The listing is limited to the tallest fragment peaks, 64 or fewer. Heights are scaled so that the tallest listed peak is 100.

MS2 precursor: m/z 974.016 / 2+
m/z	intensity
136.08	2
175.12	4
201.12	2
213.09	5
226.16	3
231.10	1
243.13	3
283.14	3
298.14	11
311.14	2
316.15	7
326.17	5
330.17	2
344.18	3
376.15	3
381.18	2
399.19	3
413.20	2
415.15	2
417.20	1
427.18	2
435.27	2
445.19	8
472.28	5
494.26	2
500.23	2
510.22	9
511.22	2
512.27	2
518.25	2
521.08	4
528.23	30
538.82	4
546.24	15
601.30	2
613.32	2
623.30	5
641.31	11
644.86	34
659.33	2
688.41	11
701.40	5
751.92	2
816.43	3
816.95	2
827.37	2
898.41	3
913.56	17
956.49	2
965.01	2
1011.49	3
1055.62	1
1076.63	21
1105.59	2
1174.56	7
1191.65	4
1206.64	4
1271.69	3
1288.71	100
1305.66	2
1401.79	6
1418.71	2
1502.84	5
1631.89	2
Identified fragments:
175.12,y1 +R
435.27,y3 +LF
688.41,y6 +PGV
913.56,y8 +PK
1076.63,y9 +Y
538.82,y9^2
1191.65,y10 +D
1288.71,y11 +P
644.86,y11^2
1401.79,y12 +I
701.40,y12^2
1502.84,y13 +T
751.92,y13^2
1631.89,y14 +E
316.15,b3 +DSI
445.19,b4 +E
546.24,b5 +T
659.33,b6 +I
1271.69,y11-NH3
298.14,b3-H2O
427.18,b4-H2O
528.23,b5-H2O
641.31,b6-H2O
417.20,a4
518.25,a5
965.01,prec-H2O^2
201.12,int. SI
213.09,int. PD
226.16,int. PK
231.10,int. ET
243.13,int. IE
326.17,int. IPD
330.17,int. SIE
344.18,int. IET
376.15,int. PDY
601.30,int. PDYPK
136.08,Y immonium
Rank 1: DSIETIPDYPKPGVLFR (99%)
PTMs: none
Calculated mass: 1946.0149 Da
Share of listed intensity explained: 81%
Bonds covered: 10 of 16
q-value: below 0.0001
Protein match: Adenine phosphoribosyltransferase (apt, Q7N0N9)
Taxon: Photorhabdus laumondii
Neutral mass: 1946.017 Da
Order taken from the database: D1-I3, P10-K11, P12-V14, L15-F16

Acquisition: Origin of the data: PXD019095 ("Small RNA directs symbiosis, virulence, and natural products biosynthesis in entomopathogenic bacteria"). Organism: Photorhabdus laumondii. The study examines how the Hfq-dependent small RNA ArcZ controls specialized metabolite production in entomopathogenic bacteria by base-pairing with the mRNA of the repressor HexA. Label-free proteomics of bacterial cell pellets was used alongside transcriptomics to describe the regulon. The protein sample was treated with trypsin for digestion. Spectra were acquired on Q Exactive.